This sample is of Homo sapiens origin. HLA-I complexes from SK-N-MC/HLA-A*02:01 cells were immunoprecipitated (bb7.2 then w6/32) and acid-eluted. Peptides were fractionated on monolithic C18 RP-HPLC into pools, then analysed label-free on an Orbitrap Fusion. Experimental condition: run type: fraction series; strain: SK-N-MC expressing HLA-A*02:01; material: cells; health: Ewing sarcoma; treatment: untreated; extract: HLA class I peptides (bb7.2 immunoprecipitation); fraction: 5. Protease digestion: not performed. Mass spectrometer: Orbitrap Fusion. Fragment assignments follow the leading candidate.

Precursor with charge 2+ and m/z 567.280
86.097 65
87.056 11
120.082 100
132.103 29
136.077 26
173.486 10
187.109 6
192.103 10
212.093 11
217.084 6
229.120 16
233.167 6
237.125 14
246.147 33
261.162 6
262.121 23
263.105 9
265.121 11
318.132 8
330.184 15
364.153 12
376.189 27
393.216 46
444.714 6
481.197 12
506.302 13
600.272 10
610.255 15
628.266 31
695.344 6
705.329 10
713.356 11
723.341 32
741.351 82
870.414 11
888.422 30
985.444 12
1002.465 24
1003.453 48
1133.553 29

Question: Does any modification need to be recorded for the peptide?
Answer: No, there is none to report.

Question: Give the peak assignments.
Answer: 132.103 y1, 246.147 y2, 393.216 y3, 506.302 y4, 265.121 b2, 481.197 b4, 628.266 b5, 741.351 b6, 888.422 b7, 1002.465 b8, 229.120 y2-NH3, 376.189 y3-NH3, 610.255 b5-H2O, 723.341 b6-H2O, 870.414 b7-H2O, 985.444 b8-NH3, 237.125 a2, 600.272 a5, 713.356 a6, 217.084 int TD, 233.167 int FI-CO, 261.162 int FI, 262.121 int FN, 263.105 int DF, 318.132 int TTD, 364.153 int TDF, 86.097 L/I immonium, 87.056 N immonium, 120.082 F immonium, 136.077 Y immonium

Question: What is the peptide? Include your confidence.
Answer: YTTDFIFNL
Confidence: 99%

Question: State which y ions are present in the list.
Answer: y1, y2, y3 and y4.

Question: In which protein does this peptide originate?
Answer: ATP-dependent 6-phosphofructokinase, muscle type (PFKM, P08237), residues 635 to 643.

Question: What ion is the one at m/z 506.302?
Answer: At m/z 506.302: y4, corresponding to the last 4 residues (IFNL), charge 1+.